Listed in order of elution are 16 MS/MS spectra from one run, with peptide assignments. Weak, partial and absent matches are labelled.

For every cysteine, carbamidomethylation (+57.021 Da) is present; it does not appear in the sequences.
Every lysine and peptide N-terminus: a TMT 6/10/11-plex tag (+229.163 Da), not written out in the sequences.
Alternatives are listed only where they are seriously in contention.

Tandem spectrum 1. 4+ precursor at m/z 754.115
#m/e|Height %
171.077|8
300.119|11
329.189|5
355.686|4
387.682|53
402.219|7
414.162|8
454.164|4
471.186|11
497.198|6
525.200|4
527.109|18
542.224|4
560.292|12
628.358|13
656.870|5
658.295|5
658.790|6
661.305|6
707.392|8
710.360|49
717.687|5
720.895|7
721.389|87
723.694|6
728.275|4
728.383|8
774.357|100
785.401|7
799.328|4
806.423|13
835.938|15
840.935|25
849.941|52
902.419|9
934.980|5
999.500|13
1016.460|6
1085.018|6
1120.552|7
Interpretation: GDTGPAGP[+15.9949]KGEP[+15.9949]GSP[+15.9949]GENGAP[+15.9949]GQM[+15.9949]GPR [0.70]
Observed mass: 3012.431 Da
Ions assigned:
171.077 internal GP[+15.9949]
300.119 internal GEP[+15.9949]
329.189 y3
355.686 y7-CH4SO²⁺
387.682 y7²⁺
402.219 b2
414.162 internal P[+15.9949]GEN
471.186 internal P[+15.9949]GENG
542.224 internal P[+15.9949]GENGA
560.292 b4
628.358 b9²⁺
656.870 b10²⁺
658.295 y13²⁺
661.305 y6
710.360 b6-H2O
721.389 b11²⁺
728.383 b6
774.357 y7
785.401 b7
806.423 b13²⁺
840.935 b14-H2O²⁺
849.941 b14²⁺
902.419 y9
934.980 b16²⁺
999.500 b17²⁺
1016.460 y10
1085.018 b19²⁺
1120.552 b20²⁺

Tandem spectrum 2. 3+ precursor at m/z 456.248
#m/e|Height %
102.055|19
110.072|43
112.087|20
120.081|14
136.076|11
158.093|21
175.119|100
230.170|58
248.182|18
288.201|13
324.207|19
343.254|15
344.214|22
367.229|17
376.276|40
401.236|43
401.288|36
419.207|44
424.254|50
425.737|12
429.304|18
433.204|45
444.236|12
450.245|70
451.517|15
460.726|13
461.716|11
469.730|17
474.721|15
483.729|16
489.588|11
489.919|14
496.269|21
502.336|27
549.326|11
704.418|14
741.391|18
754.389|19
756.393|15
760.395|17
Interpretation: GAGT[-18.0106]DDHTLIR [0.15]; alternatively GAGTDD[-18.0106]HTLIR [0.10]; alternatively GAGTD[-18.0106]DHTLIR [0.10]
These differ only in where the modification sits.
Observed mass: 1365.722 Da
Ions assigned (top candidate):
110.072 Imm-H
112.087 Imm-R-NH3
158.093 y1-NH3
175.119 y1
230.170 whole tag
288.201 y2
401.288 y3
433.204 b7²⁺
450.245 prec-H2O³⁺
474.721 b8-H2O²⁺
483.729 b8²⁺
502.336 y4

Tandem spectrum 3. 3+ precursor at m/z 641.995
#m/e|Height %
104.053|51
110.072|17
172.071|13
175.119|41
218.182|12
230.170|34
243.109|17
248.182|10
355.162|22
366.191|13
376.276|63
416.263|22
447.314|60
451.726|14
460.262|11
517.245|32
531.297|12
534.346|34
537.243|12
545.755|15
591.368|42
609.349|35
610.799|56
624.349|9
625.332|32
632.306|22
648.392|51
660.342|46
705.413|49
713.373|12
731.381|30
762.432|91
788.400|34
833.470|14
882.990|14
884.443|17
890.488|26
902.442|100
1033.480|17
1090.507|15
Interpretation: TEAEAGNMGAGGGGSAK via the M+1 peak [0.99]
Bond coverage: 15 of 16 | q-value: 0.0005 | Observed mass: 1922.963 Da (M+1 peak)
Ions assigned:
104.053 Imm-M
172.071 internal GN
230.170 whole tag
243.109 internal AGN
376.276 y1
447.314 y2
460.262 b2
531.297 b3
534.346 y3
591.368 y4
648.392 y5
660.342 b4
705.413 y6
713.373 b5-H2O
731.381 b5
762.432 y7
788.400 b6
833.470 y8
890.488 y9
902.442 b7
1033.480 b8
1090.507 b9

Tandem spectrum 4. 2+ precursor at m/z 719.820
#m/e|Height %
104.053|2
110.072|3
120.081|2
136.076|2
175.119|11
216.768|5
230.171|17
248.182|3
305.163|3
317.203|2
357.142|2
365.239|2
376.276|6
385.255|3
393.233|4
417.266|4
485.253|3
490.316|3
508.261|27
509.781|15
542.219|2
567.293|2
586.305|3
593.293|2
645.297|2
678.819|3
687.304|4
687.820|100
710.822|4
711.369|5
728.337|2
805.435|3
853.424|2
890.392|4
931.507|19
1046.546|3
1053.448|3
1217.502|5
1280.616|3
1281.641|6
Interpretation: SGCSM[+15.9949]GEYFR [0.45]
Observed mass: 1437.625 Da
Ions assigned:
104.053 Imm-M
120.081 Imm-F
136.076 Imm-Y
175.119 y1
230.171 whole tag
305.163 y2-NH3
317.203 b1
485.253 y3
687.820 prec-CH4SO²⁺
710.822 prec-H2O²⁺
890.392 b7-CH4SO
1053.448 b8-CH4SO

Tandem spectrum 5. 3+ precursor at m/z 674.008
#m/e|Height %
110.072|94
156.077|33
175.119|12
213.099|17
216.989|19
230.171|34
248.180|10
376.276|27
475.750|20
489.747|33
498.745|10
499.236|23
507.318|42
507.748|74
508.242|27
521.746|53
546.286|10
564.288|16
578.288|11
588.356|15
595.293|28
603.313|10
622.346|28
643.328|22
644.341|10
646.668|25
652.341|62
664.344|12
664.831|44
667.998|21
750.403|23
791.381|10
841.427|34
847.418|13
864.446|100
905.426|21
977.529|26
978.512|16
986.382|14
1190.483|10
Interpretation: VEEGM[+15.9949]NHINQDMK via the M+1 peak [0.99]
Bond coverage: 9 of 12 | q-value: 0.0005 | Observed mass: 2019.002 Da (M+1 peak)
Ions assigned:
110.072 Imm-H
230.171 whole tag
376.276 y1
507.318 y2
521.746 b7²⁺
578.288 b8²⁺
622.346 y3
644.341 b4
652.341 prec-CH4SO³⁺
667.998 prec-NH3³⁺
750.403 y4
791.381 b5
841.427 b6-CH4SO
847.418 y5-NH3
864.446 y5
905.426 b6
977.529 y6

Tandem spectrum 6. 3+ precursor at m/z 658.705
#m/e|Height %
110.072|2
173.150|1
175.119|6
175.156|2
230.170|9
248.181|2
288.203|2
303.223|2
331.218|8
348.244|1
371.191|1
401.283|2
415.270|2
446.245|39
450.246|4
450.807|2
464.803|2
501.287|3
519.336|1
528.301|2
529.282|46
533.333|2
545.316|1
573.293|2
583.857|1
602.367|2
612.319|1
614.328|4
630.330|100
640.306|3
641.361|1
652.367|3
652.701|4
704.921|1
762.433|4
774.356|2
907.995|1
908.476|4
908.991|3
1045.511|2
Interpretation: KNQVHTLEDFQR via the M+1 peak [0.80]
Observed mass: 1973.093 Da (M+1 peak)
Ions assigned:
110.072 Imm-H
175.119 y1
230.170 whole tag
415.270 b3²⁺
450.246 y3
464.803 b4²⁺
533.333 b5²⁺
583.857 b6²⁺
652.367 prec-H2O³⁺
652.701 prec-NH3³⁺
704.921 b8²⁺
762.433 b9²⁺
1045.511 y8

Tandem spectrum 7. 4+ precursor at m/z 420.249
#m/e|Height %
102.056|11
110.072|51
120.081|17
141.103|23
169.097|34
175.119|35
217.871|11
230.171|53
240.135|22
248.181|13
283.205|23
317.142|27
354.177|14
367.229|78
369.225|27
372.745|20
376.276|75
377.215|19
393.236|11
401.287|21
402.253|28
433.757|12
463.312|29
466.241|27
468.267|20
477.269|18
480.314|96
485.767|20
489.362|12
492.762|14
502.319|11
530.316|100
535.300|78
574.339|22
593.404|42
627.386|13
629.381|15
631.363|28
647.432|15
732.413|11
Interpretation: HLIPAANTGE[-18.0106]SK [0.75]; alternatively HLIPAANT[-18.0106]GESK [0.10]
These differ only in where the modification sits.
Observed mass: 1676.967 Da
Ions assigned (top candidate):
110.072 Imm-H
230.171 whole tag
240.135 internal PAA
354.177 internal PAAN
367.229 b1
376.276 y1
463.312 y2
480.314 b2
485.767 y8-H2O²⁺
574.339 y3
593.404 b3
631.363 y4
732.413 y5

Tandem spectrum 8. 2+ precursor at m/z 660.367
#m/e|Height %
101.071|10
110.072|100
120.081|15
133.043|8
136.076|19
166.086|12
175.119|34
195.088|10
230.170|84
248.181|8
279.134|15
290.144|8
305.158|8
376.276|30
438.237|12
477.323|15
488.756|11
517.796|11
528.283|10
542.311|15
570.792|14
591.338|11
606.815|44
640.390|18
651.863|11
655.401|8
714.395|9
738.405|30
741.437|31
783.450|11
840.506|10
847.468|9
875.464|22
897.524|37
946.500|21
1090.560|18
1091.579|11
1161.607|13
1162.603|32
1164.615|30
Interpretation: PSQLQSQFR [0.75]
Observed mass: 1318.719 Da
Ions assigned:
101.071 Imm-Q
120.081 Imm-F
175.119 y1
230.170 whole tag
305.158 y2-NH3
542.311 b3
651.863 prec-NH3²⁺
655.401 b4
783.450 b5

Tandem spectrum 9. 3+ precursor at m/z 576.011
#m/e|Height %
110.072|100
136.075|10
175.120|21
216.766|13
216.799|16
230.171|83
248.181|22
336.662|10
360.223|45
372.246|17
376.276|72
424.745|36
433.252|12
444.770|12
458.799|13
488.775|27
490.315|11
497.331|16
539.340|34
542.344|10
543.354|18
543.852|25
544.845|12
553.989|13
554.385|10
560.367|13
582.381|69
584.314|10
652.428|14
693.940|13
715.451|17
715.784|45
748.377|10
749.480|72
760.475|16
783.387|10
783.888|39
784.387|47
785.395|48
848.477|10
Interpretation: AAPIHEQPLYK via the M+1 peak [0.99]
Bond coverage: 8 of 10 | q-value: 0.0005 | Observed mass: 1725.011 Da (M+1 peak)
Ions assigned:
110.072 Imm-H
136.075 Imm-Y
230.171 whole tag
360.223 b5²⁺
372.246 b2
376.276 y1
424.745 b6²⁺
488.775 b7²⁺
539.340 y2
554.385 a4
582.381 b4
652.428 y3
749.480 y4
848.477 b6

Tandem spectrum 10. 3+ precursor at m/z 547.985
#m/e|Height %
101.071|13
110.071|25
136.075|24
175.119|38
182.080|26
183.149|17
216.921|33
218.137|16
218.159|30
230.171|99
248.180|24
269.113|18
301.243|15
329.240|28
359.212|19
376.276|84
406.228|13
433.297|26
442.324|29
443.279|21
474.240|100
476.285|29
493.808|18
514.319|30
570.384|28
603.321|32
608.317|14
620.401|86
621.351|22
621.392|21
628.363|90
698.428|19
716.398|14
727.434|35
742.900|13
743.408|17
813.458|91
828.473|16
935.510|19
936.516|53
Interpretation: NVANVTPLTAQQR via the M+1 peak [0.98]
Bond coverage: 8 of 12 | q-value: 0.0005 | Observed mass: 1640.933 Da (M+1 peak)
Ions assigned:
101.071 Imm-Q
175.119 y1
230.171 whole tag
443.279 b2
514.319 b3
603.321 y5
628.363 b4
716.398 y6
727.434 b5
813.458 y7
828.473 b6

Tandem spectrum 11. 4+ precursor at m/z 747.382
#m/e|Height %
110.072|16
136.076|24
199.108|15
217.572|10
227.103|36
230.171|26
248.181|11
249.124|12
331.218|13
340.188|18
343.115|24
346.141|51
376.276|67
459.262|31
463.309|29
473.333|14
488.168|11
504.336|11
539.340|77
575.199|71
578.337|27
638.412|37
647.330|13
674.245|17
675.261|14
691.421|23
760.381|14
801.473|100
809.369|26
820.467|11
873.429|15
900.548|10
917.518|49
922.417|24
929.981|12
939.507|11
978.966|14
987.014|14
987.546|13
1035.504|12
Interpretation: TPQPCSRPAS[+79.9663]PEPELLPELDSK [0.70]; alternatively TPQPCS[+79.9663]RPASPEPELLPELDSK [0.15]
These differ only in where the modification sits.
Observed mass: 2985.499 Da
Ions assigned (top candidate):
230.171 whole tag
331.218 b1
340.188 internal PEL
376.276 y1
459.262 y6²⁺
463.309 y2
578.337 y3
647.330 b10-H3PO4²⁺
691.421 y4
760.381 b12-H3PO4²⁺
809.369 b12²⁺
820.467 y5
873.429 b14-H3PO4²⁺
917.518 y6
922.417 b14²⁺
929.981 b15-H3PO4²⁺
978.966 b15²⁺
1035.504 b16²⁺

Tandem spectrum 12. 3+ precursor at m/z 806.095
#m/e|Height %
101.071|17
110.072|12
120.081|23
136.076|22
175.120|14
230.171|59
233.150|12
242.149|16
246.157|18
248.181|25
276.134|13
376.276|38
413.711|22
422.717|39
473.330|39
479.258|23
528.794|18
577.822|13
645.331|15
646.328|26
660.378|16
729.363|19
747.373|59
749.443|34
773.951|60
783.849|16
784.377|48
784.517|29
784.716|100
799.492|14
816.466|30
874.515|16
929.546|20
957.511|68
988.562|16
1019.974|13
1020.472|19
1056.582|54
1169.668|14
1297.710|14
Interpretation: EATDTPIVIQPASATETTQLT [0.90]
Bond coverage: 7 of 20 | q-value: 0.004 | Observed mass: 2415.263 Da | Termini: one end was not made by the enzyme
Ions assigned:
101.071 Imm-Q
230.171 whole tag
233.150 y2
646.328 b4
729.363 b5-H2O
747.373 b5
957.511 b7
1056.582 b8
1169.668 b9
1297.710 b10

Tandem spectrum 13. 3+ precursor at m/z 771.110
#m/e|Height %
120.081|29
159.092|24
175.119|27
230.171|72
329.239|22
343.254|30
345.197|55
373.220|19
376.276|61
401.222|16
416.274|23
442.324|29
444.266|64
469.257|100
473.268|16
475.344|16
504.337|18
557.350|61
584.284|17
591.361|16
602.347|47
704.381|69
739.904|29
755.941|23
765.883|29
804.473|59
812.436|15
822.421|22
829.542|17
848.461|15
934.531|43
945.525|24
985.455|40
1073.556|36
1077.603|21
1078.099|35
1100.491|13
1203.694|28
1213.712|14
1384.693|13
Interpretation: DVPYPPPLPPAVEAIQK plus a sodium ion in place of a proton (+21.982 Da), site not determined [0.40]
Observed mass: 2310.308 Da
Ions assigned:
230.171 whole tag
345.197 b1
376.276 y1
416.274 a2
444.266 b2
504.337 y2
602.347 y9²⁺
704.381 b4
755.941 y12²⁺
804.473 y13²⁺
934.531 y15²⁺
1203.694 y9

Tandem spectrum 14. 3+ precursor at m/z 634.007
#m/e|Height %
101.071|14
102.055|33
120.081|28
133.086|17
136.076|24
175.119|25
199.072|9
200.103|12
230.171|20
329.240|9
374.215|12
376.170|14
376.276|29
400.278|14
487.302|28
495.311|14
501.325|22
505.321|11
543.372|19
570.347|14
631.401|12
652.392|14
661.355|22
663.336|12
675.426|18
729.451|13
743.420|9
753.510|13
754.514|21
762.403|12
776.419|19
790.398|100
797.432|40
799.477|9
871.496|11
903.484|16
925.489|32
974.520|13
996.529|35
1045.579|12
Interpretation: AVTCEIAQYFLQAR via the M+1 peak [0.98]
Bond coverage: 10 of 13 | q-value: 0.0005 | Observed mass: 1898.999 Da (M+1 peak)
Ions assigned:
101.071 Imm-Q
102.055 Imm-E
120.081 Imm-F
136.076 Imm-Y
175.119 y1
200.103 internal AQ
230.171 whole tag
374.215 y3
400.278 b2
487.302 y4
501.325 b3
661.355 b4
762.403 a5
790.398 b5
797.432 y6
903.484 b6
925.489 y7
974.520 b7
996.529 y8

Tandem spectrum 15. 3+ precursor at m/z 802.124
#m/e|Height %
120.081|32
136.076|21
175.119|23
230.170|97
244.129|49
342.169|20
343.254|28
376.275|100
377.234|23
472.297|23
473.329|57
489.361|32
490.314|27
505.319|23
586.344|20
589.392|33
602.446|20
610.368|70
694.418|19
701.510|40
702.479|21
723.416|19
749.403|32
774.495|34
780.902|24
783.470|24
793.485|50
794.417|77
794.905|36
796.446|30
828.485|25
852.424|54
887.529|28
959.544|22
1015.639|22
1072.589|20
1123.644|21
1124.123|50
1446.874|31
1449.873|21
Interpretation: LENYPIPELGPNDVLLK, carrying a sodium ion in place of a proton (+21.982 Da) at an undetermined site [0.90]
Observed mass: 2403.350 Da
Ions assigned:
136.076 Imm-Y
230.170 whole tag
343.254 b1
376.275 y1
472.297 b2
489.361 y2
586.344 b3
602.446 y3
610.368 y9²⁺
701.510 y4
723.416 y11²⁺
749.403 b4
796.446 prec-NH3³⁺
828.485 y13²⁺
959.544 b6

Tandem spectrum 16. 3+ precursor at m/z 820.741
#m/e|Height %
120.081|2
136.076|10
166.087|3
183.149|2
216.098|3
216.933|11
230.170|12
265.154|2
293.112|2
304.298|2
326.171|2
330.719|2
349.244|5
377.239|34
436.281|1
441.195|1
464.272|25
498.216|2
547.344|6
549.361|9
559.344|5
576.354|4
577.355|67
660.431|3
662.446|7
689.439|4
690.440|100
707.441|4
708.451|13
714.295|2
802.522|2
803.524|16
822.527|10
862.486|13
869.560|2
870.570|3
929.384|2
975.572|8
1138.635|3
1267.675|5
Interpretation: FVAISDLYEPIDDGSESQVF [0.90]
Bond coverage: 9 of 19 | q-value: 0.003 | Observed mass: 2459.201 Da | Termini: one end was not made by the enzyme
Ions assigned:
120.081 Imm-F
136.076 Imm-Y
166.087 y1
230.170 whole tag
265.154 y2
326.171 internal PID
349.244 a1
377.239 b1
441.195 internal PIDD
498.216 internal PIDDG
547.344 b3
660.431 b4
862.486 b6
975.572 b7
1138.635 b8
1267.675 b9

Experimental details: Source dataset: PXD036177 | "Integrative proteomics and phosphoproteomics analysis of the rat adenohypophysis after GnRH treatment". Sample from Rattus norvegicus. The sample: material: adenohypophysis; multiplexed conditions: negative control and GnRH (gonadorelin) treated. Proteolytic enzyme: trypsin. How were the spectra acquired? On Q Exactive HF, using HCD.